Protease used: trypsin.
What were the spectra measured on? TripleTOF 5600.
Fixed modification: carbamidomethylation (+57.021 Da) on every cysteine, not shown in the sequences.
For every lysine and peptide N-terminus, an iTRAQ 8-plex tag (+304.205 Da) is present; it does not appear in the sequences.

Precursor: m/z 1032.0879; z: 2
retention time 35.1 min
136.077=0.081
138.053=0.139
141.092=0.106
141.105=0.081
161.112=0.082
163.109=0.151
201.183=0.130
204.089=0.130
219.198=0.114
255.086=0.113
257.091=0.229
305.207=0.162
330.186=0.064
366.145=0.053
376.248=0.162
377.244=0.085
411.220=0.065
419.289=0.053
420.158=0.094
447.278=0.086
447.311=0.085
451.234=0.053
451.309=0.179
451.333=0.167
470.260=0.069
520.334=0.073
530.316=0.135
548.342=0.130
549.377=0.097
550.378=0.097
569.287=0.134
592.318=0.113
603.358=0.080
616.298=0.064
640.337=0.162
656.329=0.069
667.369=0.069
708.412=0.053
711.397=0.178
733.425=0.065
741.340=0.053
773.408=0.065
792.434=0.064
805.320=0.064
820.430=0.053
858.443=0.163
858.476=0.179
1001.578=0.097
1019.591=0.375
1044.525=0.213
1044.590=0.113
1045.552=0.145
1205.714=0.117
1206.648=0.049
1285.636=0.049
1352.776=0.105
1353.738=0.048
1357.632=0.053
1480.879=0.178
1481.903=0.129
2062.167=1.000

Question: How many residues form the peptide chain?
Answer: The peptide has 13 residues.

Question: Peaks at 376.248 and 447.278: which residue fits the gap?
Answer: The match is alanine (A): gap 71.030, residue mass 71.037.

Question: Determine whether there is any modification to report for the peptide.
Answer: No modifications to list.

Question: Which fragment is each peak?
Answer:
550.378 → y2
1019.591 → y7
1352.776 → y9
376.248 → b1
447.278 → b2
548.342 → b3
711.397 → b4
858.476 → b5
1285.636 → b9
1001.578 → y7-H2O
530.316 → b3-H2O
419.289 → a2
520.334 → a3
569.287 → PGSEVV internal
136.077 → immonium Y

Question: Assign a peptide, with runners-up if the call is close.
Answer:
#1 AATYFWPGSEVVK | 99%